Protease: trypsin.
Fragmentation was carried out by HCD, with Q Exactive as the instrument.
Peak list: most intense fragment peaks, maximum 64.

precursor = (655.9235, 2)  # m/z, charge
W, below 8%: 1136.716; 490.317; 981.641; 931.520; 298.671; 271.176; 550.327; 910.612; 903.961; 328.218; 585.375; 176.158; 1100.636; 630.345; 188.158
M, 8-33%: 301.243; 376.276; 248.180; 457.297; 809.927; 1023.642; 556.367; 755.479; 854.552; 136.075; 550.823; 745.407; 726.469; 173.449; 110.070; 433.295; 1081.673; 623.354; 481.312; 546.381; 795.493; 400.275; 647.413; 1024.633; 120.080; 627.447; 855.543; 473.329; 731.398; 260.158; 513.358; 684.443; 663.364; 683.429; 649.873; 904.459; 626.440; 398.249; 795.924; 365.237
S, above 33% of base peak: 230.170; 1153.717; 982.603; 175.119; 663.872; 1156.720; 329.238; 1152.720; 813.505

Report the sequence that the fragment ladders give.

At charge 2+, a precursor m/z of 655.9235 gives a neutral mass of 1309.832 Da.

y ladder (C-terminus first), start = water + proton (19.018):
y1 175.119: +156.101 = R
y ion 585.375: +410.256 = an unread stretch
y ion 755.479: +170.104 = a gap (could be A + V, or G + L/I, in either order)
y ion 854.552: +99.073 = V
y ion 982.603: +128.051 = Q
From the final y ion to the whole peptide (MH+): 328.24 = V with the terminal +229.16

b series, N-terminal residue first, counted from a proton (1.007):
b1 329.238: +328.231 = V with the terminal +229.16
b2 457.297: +128.059 = Q
b3 556.367: +99.070 = V
b5 726.469: +170.102 = a gap (could be A + V, or G + L/I, in either order)
b6 813.505: +87.036 = S
b8 1023.642: +210.137 = a gap (could be L/I + P, in either order)
b9 1136.716: +113.074 = L/I
Difference between MH+ less water and the last b ion: 156.11 = R

The steps fix [+229.1629]-VQV<170.102>S<210.137>LR, where a mass stands for residues that they leave open. I and L are not distinguished.

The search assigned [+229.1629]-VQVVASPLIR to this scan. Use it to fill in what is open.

- VA: calculated 170.106, observed 170.102
- PL: calculated 210.137, observed 210.137
Whole peptide: calculated 1309.828 Da, measured 1309.832.

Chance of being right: 0.99
Fragment ions:
y1 175.12
whole tag 230.17
y2-NH3 271.18
a1 301.24
b1 329.24
b2 457.30
y4-NH3 481.31
b3 556.37
y5 585.38
p-NH3++ 647.41
b5 726.47
y7 755.48
b6-H2O 795.49
b6 813.51
y8 854.55
y9 982.60
b8 1023.64
b9 1136.72